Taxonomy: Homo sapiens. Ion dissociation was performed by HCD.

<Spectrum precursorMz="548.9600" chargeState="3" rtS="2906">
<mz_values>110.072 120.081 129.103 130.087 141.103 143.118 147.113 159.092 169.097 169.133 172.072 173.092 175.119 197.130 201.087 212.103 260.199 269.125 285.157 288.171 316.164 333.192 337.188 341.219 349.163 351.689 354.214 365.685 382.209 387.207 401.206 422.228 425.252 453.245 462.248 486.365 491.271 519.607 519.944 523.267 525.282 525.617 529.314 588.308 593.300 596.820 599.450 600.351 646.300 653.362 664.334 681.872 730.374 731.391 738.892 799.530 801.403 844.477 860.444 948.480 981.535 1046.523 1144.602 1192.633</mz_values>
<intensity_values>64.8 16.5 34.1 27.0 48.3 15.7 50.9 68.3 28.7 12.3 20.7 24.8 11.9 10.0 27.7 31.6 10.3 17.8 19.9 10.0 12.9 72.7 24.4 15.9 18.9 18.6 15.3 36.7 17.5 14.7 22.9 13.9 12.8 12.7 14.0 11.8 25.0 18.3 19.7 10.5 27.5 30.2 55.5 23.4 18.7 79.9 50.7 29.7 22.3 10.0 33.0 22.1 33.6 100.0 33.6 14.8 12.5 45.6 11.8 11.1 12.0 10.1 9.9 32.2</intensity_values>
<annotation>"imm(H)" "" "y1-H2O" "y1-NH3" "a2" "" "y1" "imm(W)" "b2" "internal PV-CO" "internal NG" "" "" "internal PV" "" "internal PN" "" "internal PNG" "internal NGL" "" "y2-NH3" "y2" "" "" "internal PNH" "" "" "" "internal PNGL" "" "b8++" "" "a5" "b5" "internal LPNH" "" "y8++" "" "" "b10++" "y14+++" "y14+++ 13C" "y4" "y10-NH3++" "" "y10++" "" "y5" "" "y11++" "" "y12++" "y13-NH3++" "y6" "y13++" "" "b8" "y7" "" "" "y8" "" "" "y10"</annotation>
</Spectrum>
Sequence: APNGLPNHIMAPVWK (prob. 0.99)
Molecular formula: C76H117N21O18S
Theoretical neutral mass: 1643.8606 Da
Error: -1.5 ppm
Observed mass: 1643.858 Da
Residues whose order the peaks leave open: P6-N7, P12-V13